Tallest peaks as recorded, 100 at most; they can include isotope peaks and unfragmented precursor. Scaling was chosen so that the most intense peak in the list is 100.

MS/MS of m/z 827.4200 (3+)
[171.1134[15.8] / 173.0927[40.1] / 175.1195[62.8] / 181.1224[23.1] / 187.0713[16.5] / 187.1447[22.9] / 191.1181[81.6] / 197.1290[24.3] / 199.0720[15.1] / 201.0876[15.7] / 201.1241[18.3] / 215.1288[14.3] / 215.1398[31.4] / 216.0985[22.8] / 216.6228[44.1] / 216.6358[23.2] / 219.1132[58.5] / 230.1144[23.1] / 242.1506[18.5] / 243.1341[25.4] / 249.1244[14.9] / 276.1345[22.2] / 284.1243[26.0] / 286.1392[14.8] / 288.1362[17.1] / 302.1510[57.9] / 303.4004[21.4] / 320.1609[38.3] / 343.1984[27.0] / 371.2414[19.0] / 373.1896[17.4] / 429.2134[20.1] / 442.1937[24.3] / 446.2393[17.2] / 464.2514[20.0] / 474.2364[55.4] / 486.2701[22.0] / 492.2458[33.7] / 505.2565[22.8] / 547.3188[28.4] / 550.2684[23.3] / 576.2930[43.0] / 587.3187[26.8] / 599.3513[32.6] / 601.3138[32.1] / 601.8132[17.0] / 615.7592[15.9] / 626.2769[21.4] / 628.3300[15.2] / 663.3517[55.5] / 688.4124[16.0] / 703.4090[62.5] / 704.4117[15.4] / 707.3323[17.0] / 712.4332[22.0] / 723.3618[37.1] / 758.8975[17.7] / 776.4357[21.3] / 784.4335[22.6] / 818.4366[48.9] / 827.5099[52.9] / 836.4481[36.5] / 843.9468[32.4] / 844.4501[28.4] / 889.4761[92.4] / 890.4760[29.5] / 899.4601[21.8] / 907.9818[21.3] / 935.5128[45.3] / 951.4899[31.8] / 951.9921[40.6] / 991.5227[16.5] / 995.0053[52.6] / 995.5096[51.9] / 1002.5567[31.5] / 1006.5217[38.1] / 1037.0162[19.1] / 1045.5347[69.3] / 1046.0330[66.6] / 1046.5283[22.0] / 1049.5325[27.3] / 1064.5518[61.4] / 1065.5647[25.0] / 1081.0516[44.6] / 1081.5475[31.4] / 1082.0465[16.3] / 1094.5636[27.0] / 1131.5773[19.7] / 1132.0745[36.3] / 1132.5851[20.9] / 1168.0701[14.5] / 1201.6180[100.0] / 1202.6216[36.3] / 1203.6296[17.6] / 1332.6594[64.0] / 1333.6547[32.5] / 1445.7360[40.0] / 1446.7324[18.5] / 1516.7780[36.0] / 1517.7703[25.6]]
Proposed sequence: AFTATSSQGLALMHEVLFAAAGMR (prob. 99%)
Molecular formula: C109H174N30O32S2
Calculated mass: 2479.2352 Da
Bond coverage: 18 of 23
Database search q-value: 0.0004
Stretches of unproven order: A1-F2, G9-L10, A20-M23
Peak annotations: 171.1134 internal GL, 173.0927 internal TA, 175.1195 y1+, 191.1181 a2+, 216.0985 internal SQ, 219.1132 b2+, 242.1506 internal GLA, 249.1244 internal FT, 302.1510 b3-H2O+, 320.1609 b3+, 373.1896 b4-H2O+, 464.2514 a5+, 474.2364 b5-H2O+, 492.2458 b5+, 505.2565 y5+, 576.2930 y6+, 601.3138 y11++, 601.8132 y11++ iso1, 723.3618 y7+, 758.8975 y14++, 836.4481 y8+, 843.9468 y16++, 844.4501 y16++ iso1, 899.4601 y17-NH3++, 907.9818 y17++, 935.5128 y9+, 951.4899 y18++, 951.9921 y18++ iso1, 995.0053 y19++, 995.5096 y19++ iso1, 1037.0162 y20-NH3++, 1045.5347 y20++, 1046.0330 y20++ iso1, 1046.5283 y20++ iso2, 1064.5518 y10+, 1081.0516 y21++, 1081.5475 y21++ iso1, 1082.0465 y21++ iso2, 1131.5773 y22++, 1132.0745 y22++ iso1, 1132.5851 y22++ iso2, 1201.6180 y11+, 1202.6216 y11+ iso1, 1203.6296 y11+ iso2, 1332.6594 y12+, 1333.6547 y12+ iso1, 1445.7360 y13+, 1446.7324 y13+ iso1, 1516.7780 y14+, 1517.7703 y14+ iso1

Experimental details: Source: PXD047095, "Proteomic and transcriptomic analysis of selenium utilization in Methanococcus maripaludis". Sample: Methanococcus maripaludis. Cell pellets lysed in urea/thiourea, reduced with DTT, alkylated with iodoacetamide, trypsin digested, ZipTip C18 desalted; nanoLC on Acclaim PepMap C18 with label-free DDA on a Q Exactive HF via NanoMate. The sample: strain: JJ (DSM 2067); genome: CP026606; material: cells; medium: McSe medium. Proteins were proteolysed with trypsin. Fragmentation | HCD.